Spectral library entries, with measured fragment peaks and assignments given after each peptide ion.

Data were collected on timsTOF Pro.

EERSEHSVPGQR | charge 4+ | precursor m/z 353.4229
195.9749, 133
213.0875, 217
220.8838, 90
220.9025, 76
230.0743, 276
241.0838, 191 [b2-H2O]
260.0983, 141
267.1076, 136
269.1244, 235
270.1925, 115
278.1682, 166
279.1438, 104
283.1399, 254 [internal-PGQ]
287.1351, 161
299.1881, 163
303.1770, 101 [y2]
306.1468, 673
307.1006, 152
318.1931, 194
319.2084, 325
324.1366, 97
325.1613, 113
326.1479, 141
329.1310, 81
336.6524, 221
339.2054, 168
339.5035, 300
340.6537, 378
345.1922, 159
350.1633, 270
357.2248, 124
360.1985, 938 [y3]
361.1880, 205
361.6646, 1000
370.6695, 193
373.1843, 117 [internal-ERS]
378.1721, 180
387.1967, 276 [a3]
387.6653, 284
393.1473, 177
396.1716, 463
397.6802, 224
410.1740, 124
415.1911, 141 [b3]
415.2263, 122
419.1824, 760 [b7-H2O²⁺]
428.2280, 90
428.6833, 194
429.2006, 111
438.2111, 189
440.2195, 247 [y4-NH3]
449.1744, 166
454.7153, 117
455.2079, 97
456.2208, 322
457.2486, 837 [y4]
457.2650, 117
459.7241, 72
469.7115, 115
471.2756, 120
474.2236, 240
475.2334, 101
484.2120, 270 [b4-H2O]
486.2007, 102
486.2180, 184
487.2925, 113
490.2344, 127 [y9-NH3²⁺]
501.2670, 85
502.0798, 134
502.2221, 314 [b4]
502.3016, 219
503.2175, 182
521.3016, 214
538.3406, 127
547.2449, 166
548.7943, 223
558.8098, 152
570.3332, 214
577.2350, 157
585.2570, 256
594.2689, 159
597.2714, 157
603.2745, 548 [a5]
605.3500, 106
613.2613, 738 [b5-H2O]
620.3585, 113
624.2620, 124
627.3904, 69
631.2658, 594 [b5]
670.2761, 129
687.2827, 72
765.3077, 256
768.3269, 148 [b6]
777.3370, 87
781.3149, 78
818.4314, 168
820.3337, 104
826.4512, 175
827.3710, 101
837.3262, 115
Certainty: near certain, 99%

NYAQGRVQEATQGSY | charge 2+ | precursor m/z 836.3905
188.5685, 28
250.1168, 188 [a2]
256.1255, 34
269.1129, 622 [y2]
287.1324, 202 [internal-TQG]
308.1181, 483
308.1264, 276 [y3-H2O]
317.1403, 332
332.2565, 173
349.1490, 1000 [b3]
351.0341, 62
373.1539, 227
395.1715, 293
399.2231, 199
405.1432, 398
412.1715, 202
413.1449, 423
413.6336, 151
416.1264, 162
417.2264, 392
419.1572, 224
436.1809, 168 [y4-H2O]
437.1691, 335 [y4-NH3]
437.1888, 190
454.1862, 247
454.1962, 366 [y4]
467.2360, 315
524.2615, 267
539.2742, 261
555.2354, 170 [y5]
556.2465, 514
557.7556, 312
571.6509, 278
583.6392, 136
584.2391, 227
586.7937, 301
591.2853, 276
597.3290, 185
609.7996, 574 [b11²⁺]
616.2371, 330
616.3619, 284
618.2863, 667
621.2549, 324
626.2694, 244 [y6]
629.2965, 236
632.8248, 176
643.7957, 352
664.8166, 409 [b12-H2O²⁺]
668.3211, 236
670.7114, 134
671.4480, 74
672.1158, 62
672.8940, 105
673.8279, 372 [b12²⁺]
674.3252, 716
676.8079, 284
685.3112, 295
688.3499, 273
690.2968, 102
690.3422, 151 [b6]
694.2940, 327
702.3356, 259 [b13²⁺]
703.3144, 193
703.3394, 298
704.3439, 477
706.7392, 233
720.3066, 139
728.8236, 284
735.3400, 28
737.3309, 261 [b14-NH3²⁺]
738.1459, 349
746.3468, 312
755.3239, 472 [y7]
770.3750, 344 [y14-H2O²⁺]
779.8752, 216
786.8667, 207
788.3614, 256
809.8649, 142
812.3975, 452
818.8674, 310
827.3818, 256 [parent-H2O²⁺]
828.3806, 508
834.0971, 574
838.1584, 284
909.4532, 230
917.4565, 259 [b8]
919.4727, 151
1044.5424, 270
1118.5339, 193
1118.5656, 31
1181.5830, 216
1219.5836, 65
1324.6423, 102
Certainty: near certain, 99%

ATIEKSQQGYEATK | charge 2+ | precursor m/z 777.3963
221.8398, 14
240.1723, 228
242.3343, 14
248.1652, 248 [y2]
259.2780, 84
266.1174, 180
380.2004, 141
409.7128, 14
415.2174, 153 [b4]
416.2129, 107
430.2265, 124 [y4-H2O]
432.2459, 139
438.2078, 128
443.1515, 128
448.2336, 117 [y4]
457.2179, 108
460.1823, 111
472.2516, 158 [b9²⁺]
473.2832, 138
488.2328, 129
488.2606, 15
489.7788, 80
500.2475, 42
518.2320, 121
524.2363, 114
529.2048, 97
532.2052, 172
539.7742, 231
543.3132, 73 [b5]
564.2377, 210
566.2546, 65
570.7872, 298
572.1919, 90
593.3922, 14
594.3225, 132
595.7865, 165
609.7917, 179 [b11-NH3²⁺]
610.2846, 183
612.3083, 97
622.8575, 69
630.3374, 233 [b6]
630.6332, 55
631.3494, 187
634.8103, 177 [y11²⁺]
635.3103, 325
639.0330, 41
642.2937, 82
645.2993, 201 [b12-NH3²⁺]
654.3182, 134
665.3027, 89
668.3248, 547 [y6]
670.3493, 30
671.3707, 79
691.3489, 1000 [y12²⁺]
692.3290, 136
692.3704, 204
704.6191, 79
704.8401, 139
705.8875, 160
719.8555, 205
741.8684, 203 [y13²⁺]
746.8662, 180
758.4042, 152 [b7]
759.3649, 113
759.8716, 162
768.3879, 145 [parent-H2O²⁺]
768.6404, 76
768.8801, 117 [parent-NH3²⁺]
769.3768, 141 [parent-NH3²⁺ isotope]
770.4055, 108
775.3103, 59
779.3576, 62 [y7-NH3]
779.4804, 62
779.8007, 14
779.8358, 86
779.8489, 15
780.4369, 44
796.3792, 267 [y7]
797.3812, 376
809.3821, 91
862.3872, 152
865.3748, 38
886.4561, 30 [b8]
888.9931, 138
924.4541, 208 [y8]
925.4398, 190
926.4507, 197 [b9-NH3]
943.4753, 110 [b9]
951.4205, 45
967.4402, 65
993.4578, 173 [y9-H2O]
1011.4760, 415 [y9]
1013.4789, 34
1013.5639, 37
1103.5571, 73
1121.5730, 60 [y10-H2O]
1139.5674, 155 [y10]
1177.0996, 14
1311.0002, 141
1390.6464, 60 [b13-NH3]
Certainty: near certain, 99%